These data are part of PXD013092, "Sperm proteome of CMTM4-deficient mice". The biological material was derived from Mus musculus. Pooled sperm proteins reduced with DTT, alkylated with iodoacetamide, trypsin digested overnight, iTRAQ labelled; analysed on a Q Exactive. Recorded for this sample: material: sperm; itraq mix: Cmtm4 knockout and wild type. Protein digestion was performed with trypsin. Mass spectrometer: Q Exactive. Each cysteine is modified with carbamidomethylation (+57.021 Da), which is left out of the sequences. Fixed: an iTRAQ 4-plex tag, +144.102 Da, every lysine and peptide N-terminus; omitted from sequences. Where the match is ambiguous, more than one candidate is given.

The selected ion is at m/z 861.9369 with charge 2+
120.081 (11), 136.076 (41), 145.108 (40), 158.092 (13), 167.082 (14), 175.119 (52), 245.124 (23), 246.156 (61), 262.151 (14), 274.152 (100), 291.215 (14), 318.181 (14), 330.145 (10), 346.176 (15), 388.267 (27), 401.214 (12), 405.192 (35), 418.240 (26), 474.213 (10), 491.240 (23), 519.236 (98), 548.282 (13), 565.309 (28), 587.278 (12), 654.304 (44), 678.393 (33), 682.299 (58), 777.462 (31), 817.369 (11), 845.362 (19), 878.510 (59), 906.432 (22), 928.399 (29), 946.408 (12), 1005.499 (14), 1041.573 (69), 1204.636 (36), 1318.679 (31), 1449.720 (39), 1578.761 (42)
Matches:
* EMNYYTVLFGVSR (confidence 99%)
Modified residues: only the fixed ones; Chemical formula: C76[13C]3H119N18[15N]O22S; Monoisotopic mass: 1721.8569 Da; Share of listed intensity explained: 86%; Bonds covered: 11 of 12; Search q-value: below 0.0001; Order taken from the database: G10-V11
Matched peaks:
175.12  y1+
262.15  y2+
418.24  y4+
565.31  y5+
678.39  y6+
777.46  y7+
878.51  y8+
1041.57  y9+
1204.64  y10+
1318.68  y11+
1449.72  y12+
274.15  b1+
405.19  b2+
519.24  b3+
682.30  b4+
845.36  b5+
946.41  b6+
158.09  y1-NH3+
245.12  y2-NH3+
401.21  y4-NH3+
548.28  y5-NH3+
928.40  b6-H2O+
246.16  a1+
491.24  a3+
654.30  a4+
817.37  a5+
318.18  internal-LFG
120.08  F immonium
136.08  Y immonium
145.11  tag ion